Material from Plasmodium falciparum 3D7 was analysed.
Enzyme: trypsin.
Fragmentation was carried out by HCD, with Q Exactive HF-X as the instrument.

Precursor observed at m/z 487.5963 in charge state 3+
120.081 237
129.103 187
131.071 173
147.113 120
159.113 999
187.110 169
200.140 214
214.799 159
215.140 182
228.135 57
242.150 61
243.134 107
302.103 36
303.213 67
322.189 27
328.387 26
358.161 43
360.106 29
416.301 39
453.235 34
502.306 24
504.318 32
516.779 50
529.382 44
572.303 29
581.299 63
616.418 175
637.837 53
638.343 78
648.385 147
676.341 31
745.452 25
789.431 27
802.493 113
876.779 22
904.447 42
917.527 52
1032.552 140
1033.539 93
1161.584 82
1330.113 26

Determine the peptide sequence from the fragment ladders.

The precursor, m/z 487.5963 with charge state 3+, has neutral mass 1459.767 Da.

y ladder, starting at 19.018 for water plus a proton, read from the C-terminus:
y1 147.113: +128.095 = K
y2 303.213: +156.100 = R
y3 416.301: +113.088 = L/I
y4 529.382: +113.081 = L/I
y5 616.418: +87.036 = S
y6 802.493: +186.075 = W
y7 917.527: +115.034 = D
y8 1032.552: +115.025 = D
y9 1161.584: +129.032 = E
The gap from the last y ion to the whole peptide (MH+) is 299.19, which corresponds to an unread stretch

That gives {299.19}EDDWSLLRK; these steps do not settle the rest. Each L may be isoleucine.

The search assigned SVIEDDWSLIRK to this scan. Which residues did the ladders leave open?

- SVI: calculated 299.185, observed 299.19
The peptide's calculated mass is 1459.767 Da.

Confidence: confident, 99%
Peak annotations:
147.113,y1
303.213,y2
416.301,y3
529.382,y4
616.418,y5
802.493,y6
917.527,y7
1032.552,y8
516.779,y8^2
1161.584,y9
581.299,y9^2
637.837,y10^2
187.110,b2
129.103,y1-18
200.140,y3-17^2
572.303,y9-18^2
159.113,a2
215.140,int(IE-28)
243.134,int(IE)
358.161,int(IED)
360.106,int(EDD)
638.343,y10^2 isotope